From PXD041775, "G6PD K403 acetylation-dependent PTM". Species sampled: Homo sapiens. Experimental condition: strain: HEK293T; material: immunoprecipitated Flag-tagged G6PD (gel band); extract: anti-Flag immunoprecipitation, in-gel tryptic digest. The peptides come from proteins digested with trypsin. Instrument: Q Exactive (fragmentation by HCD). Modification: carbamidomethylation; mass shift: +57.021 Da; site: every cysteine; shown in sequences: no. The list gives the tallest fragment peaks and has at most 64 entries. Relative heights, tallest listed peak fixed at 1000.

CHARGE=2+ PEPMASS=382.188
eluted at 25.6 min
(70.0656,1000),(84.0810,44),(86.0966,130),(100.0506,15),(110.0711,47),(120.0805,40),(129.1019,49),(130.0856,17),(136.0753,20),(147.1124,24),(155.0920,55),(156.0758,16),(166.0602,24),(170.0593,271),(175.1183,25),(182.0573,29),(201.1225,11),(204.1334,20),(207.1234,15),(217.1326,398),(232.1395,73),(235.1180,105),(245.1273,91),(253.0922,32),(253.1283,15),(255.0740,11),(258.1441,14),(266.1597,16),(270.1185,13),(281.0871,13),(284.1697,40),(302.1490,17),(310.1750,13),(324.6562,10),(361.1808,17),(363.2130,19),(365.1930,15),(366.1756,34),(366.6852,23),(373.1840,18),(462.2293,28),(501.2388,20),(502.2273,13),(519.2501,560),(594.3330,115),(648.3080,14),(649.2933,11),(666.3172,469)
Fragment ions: {"70.0656": "P immonium", "120.0805": "F immonium", "175.1183": "y1", "217.1326": "a2", "232.1395": "y2", "245.1273": "b2", "302.1490": "b3", "324.6562": "y6-H2O^2", "361.1808": "y3", "373.1840": "precursor-H2O^2", "462.2293": "y4", "501.2388": "y5-H2O", "502.2273": "y5-NH3", "519.2501": "y5", "648.3080": "y6-H2O", "649.2933": "y6-NH3", "666.3172": "y6"}
Likeliest peptide: PFGTEGR (very high, 99%)
Modifications: none | Molecular formula: C33H50N10O11 | Explained intensity: 69% | Cleavages seen: 6 of 6 | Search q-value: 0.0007 | Protein: Glucose-6-phosphate 1-dehydrogenase (G6PD, P11413) | Position in protein: 240-246 | Precursor neutral mass: 762.361 Da | Specificity: one end was not made by the enzyme